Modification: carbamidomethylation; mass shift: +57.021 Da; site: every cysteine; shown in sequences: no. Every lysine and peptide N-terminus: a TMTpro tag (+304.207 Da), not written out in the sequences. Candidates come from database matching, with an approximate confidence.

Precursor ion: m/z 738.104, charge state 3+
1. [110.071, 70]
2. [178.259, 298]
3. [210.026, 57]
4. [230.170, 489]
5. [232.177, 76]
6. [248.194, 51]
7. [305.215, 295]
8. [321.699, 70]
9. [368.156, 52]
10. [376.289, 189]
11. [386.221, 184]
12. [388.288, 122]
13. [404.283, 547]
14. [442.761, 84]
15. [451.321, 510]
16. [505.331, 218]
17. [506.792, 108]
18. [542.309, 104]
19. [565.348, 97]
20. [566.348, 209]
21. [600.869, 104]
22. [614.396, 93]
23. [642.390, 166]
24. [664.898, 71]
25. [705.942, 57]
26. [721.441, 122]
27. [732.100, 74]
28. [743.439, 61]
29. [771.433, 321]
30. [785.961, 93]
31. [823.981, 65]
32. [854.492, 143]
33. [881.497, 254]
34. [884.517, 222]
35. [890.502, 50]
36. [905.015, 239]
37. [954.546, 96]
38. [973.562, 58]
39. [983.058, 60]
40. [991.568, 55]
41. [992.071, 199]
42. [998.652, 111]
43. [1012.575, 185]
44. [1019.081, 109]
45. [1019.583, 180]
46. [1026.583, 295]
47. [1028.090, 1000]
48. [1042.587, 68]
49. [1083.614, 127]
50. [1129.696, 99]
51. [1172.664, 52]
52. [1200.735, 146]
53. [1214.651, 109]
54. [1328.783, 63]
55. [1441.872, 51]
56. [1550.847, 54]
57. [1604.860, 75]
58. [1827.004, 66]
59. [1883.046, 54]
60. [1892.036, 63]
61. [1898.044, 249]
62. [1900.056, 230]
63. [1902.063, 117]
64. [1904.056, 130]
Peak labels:
451.321  y1
566.348  y2
998.652  y3
1129.696  y4
565.348  y4²⁺
1200.735  y5
600.869  y5²⁺
1328.783  y6
664.898  y6²⁺
1441.872  y7
721.441  y7²⁺
785.961  y8²⁺
854.492  y9²⁺
905.015  y10²⁺
404.283  b1
505.331  b2
642.390  b3
321.699  b3²⁺
771.433  b4
386.221  b4²⁺
884.517  b5
442.761  b5²⁺
1012.575  b6
506.792  b6²⁺
1083.614  b7
542.309  b7²⁺
1214.651  b8
823.981  b9²⁺
881.497  b10²⁺
376.289  a1
614.396  a3
743.439  a4
732.100  prec-H2O³⁺
368.156  int THE
110.071  imm(H)
305.215  whole tag
Proposed peptide: VTHELQAMKDK
P(correct): 99%
Cleavages seen: 10 of 10; Protein match: 26S proteasome regulatory subunit 6A (Psmc3, O88685); Protein positions: 65-75; Protein's organism: Mus musculus; Observed mass: 2211.290 Da

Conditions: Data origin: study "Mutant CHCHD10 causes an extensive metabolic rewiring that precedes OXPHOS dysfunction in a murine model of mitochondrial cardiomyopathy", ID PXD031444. In terms of species, the sample is from Mus musculus. Protease for the digest: trypsin. Fragmentation: HCD; instrument: Orbitrap Fusion Lumos.